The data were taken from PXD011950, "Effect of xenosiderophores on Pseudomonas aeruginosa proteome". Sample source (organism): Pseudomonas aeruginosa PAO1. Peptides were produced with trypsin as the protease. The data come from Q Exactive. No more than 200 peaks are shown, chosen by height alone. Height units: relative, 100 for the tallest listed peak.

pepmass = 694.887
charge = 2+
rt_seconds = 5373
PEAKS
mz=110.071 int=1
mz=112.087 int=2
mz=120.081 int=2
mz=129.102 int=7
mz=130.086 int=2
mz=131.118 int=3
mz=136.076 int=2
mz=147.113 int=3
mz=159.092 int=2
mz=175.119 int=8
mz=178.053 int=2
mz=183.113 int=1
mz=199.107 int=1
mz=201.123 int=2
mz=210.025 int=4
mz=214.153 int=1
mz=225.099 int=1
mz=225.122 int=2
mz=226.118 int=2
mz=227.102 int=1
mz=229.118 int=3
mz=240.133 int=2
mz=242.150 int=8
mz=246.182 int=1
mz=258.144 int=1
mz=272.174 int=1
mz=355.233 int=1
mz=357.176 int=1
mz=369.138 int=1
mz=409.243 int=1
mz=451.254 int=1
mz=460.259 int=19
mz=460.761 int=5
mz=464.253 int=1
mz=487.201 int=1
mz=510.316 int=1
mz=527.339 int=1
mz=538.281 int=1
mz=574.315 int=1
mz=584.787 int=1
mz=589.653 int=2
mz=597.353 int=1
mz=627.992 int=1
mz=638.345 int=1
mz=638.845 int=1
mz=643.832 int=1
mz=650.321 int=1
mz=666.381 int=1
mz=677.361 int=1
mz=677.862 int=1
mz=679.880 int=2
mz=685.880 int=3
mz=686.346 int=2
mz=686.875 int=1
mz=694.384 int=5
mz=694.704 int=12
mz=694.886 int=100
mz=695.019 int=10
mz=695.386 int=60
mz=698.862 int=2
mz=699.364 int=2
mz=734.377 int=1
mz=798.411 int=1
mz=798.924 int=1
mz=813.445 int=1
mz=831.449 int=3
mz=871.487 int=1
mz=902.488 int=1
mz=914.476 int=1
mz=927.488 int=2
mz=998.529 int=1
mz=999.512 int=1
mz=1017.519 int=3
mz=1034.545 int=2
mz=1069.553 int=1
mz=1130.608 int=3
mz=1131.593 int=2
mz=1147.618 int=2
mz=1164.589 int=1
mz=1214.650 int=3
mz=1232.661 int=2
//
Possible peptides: {"LQLDASFSPVRR": "99%"}
Theoretical neutral mass: 1387.7572 Da
Protein: DNA-directed RNA polymerase subunit alpha (rpoA, O52760)
Location: 170-181
Taxon: Pseudomonas aeruginosa
Measured neutral mass: 1387.759 Da
Order not shown by the fragments: A5-S8, P9-R11
Interpreted peaks:
mz,ion
175.119,y_1 +R
527.339,y_4 +PVR
460.259,y_8^2+
1034.545,y_9 +D
1147.618,y_10 +L
574.315,y_10^2+
638.345,y_11^2+ +Q
242.150,b_2 +LQ
355.233,b_3 +L
1214.650,b_11
510.316,y_4-NH3
831.449,y_7-NH3
902.488,y_8-NH3
451.254,y_8-H2O^2+
1017.519,y_9-NH3
225.122,b_2-NH3
214.153,a_2
685.880,prec-H2O^2+
694.886,prec^2+
357.176,internal-QLD
112.087,immonium R-NH3
120.081,immonium F
460.761,y_8^2+ iso1
638.845,y_11^2+ iso1
695.386,prec^2+ iso1
Further peaks fit a co-eluting peptide: LDEEKAPETAANFKEYVK (3+), giving y_1 147.113, b_2 229.118, y_2 246.182, y_3 409.243, b_4 487.201, y_5 666.381, y_6 813.445, y_7 927.488, y_8 998.529